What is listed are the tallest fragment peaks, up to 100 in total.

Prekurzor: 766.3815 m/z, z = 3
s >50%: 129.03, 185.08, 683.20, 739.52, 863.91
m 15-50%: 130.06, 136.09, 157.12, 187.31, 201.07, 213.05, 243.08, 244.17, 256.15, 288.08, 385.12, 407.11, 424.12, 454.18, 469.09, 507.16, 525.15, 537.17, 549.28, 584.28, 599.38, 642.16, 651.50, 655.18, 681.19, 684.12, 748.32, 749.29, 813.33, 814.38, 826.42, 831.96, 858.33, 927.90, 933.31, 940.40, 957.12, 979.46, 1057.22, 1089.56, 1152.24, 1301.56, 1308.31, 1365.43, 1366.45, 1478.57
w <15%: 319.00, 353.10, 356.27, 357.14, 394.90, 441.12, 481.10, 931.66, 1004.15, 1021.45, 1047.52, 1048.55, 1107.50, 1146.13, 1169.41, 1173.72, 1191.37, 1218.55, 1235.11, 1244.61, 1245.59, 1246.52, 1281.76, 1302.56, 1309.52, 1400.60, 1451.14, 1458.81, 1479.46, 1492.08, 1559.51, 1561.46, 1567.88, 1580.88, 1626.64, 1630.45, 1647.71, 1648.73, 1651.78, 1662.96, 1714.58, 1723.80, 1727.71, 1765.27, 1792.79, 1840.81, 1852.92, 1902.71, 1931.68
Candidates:
- LAAESVTFIGPDTHAIHAM[+15.9949]GDK, probability 0.99
Modifications: oxidation on M19
Elemental formula: C100H157N27O33S
Precursor error: +3.0 ppm
Cleavages seen: 11 of 21
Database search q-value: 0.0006
Species: Xenopus laevis
Precursor neutral mass: 2296.123 Da
Residues whose order the peaks leave open: L1-A2, S5-V6, P11-H14, A15-H17, A18-M19, G20-K22
Fragment ions:
y1-H2O: 129.03
a2: 157.12
b2: 185.08
y2-H2O: 244.17
b3: 256.15
y3: 319.00
b4: 385.12
b5-H2O: 454.18
y5: 537.17
y12++: 655.18
y19+++: 681.19
y13++: 683.20
y14++: 739.52
y15++: 813.33
y8: 858.33
y16++: 863.91
y18++: 957.12
y19++: 1021.45
y20++: 1057.22
y13: 1365.43
y13 13C: 1366.45
y14: 1478.57
y14 13C: 1479.46

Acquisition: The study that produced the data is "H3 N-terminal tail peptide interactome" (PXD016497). Organism: Xenopus laevis. Recorded for this sample: material: egg extract; extract: biotinylated H3.3 N-terminal tail peptide pull-down, streptavidin beads. The protease used was trypsin. Fragmentation was carried out by HCD, with Orbitrap Fusion as the instrument. The fragment scans are low resolution (about ±0.5 m/z).